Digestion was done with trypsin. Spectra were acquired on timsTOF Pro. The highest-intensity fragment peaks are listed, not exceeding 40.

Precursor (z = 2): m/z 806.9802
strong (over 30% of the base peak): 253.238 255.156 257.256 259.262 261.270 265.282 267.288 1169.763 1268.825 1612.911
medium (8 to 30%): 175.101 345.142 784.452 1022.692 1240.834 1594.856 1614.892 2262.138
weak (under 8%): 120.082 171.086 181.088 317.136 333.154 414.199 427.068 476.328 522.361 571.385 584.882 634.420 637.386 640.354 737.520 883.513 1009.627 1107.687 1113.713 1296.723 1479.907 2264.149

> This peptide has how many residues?
9 residues in total.

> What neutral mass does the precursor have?
From (m/z − 1.00728) × 2 we get 1611.946 Da.

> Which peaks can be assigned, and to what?
345.142 y3, 737.520 b1, 1022.692 b4, 1169.763 b5, 1268.825 b6, 1479.907 b8, 1240.834 a6, 120.082 imm(F)

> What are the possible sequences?
[TMTpro]-K[TMTpro]ITAFVPND (near certain)

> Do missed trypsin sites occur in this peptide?
Uncut after K1; total 1.

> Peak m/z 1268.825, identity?
Peak m/z 1268.825 -> b6: the first 6 residues (KITAFV), charge 1+.

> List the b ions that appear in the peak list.
b1, b4, b5, b6 and b8.

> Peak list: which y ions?
y3.